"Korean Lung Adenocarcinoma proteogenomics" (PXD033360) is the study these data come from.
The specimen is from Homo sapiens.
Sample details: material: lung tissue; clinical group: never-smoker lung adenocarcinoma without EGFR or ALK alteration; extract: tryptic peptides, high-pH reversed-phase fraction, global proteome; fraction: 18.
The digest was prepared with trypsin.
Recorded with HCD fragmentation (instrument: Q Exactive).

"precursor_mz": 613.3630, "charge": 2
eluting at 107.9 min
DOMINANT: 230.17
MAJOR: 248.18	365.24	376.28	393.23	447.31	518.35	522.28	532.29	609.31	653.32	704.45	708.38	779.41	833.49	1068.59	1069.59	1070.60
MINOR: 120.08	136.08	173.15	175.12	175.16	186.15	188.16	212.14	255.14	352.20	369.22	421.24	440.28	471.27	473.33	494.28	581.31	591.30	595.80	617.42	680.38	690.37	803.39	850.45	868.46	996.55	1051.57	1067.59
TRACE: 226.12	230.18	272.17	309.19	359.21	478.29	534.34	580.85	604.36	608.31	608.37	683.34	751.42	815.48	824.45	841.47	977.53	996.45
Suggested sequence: [TMT6plex]-YESVAAK[TMT6plex]
Certainty: near certain, 99%
PTMs: a TMT 6/10/11-plex tag on the N-terminus and a TMT 6/10/11-plex tag on K7
Calculated mass: 1224.7120 Da
Mass error: -0.4 ppm
Backbone bonds with an ion: 6 of 6
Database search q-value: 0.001
Specificity: one end was not made by the enzyme
Annotated peaks: 230.17 is tag ion, 376.28 is y1, 609.31 is b3, 518.35 is y3, 447.31 is y2, 708.38 is b4, 779.41 is b5, 522.28 is b2, 704.45 is y5, 393.23 is b1, 365.24 is a1, 833.49 is y6, 136.08 is immonium Y, 850.45 is b6, 494.28 is a2, 617.42 is y4, 680.38 is a4, 581.31 is a3, 690.37 is b4-H2O, 591.30 is b3-H2O, 815.48 is y6-H2O, 604.36 is precursor-H2O(2+), 751.42 is a5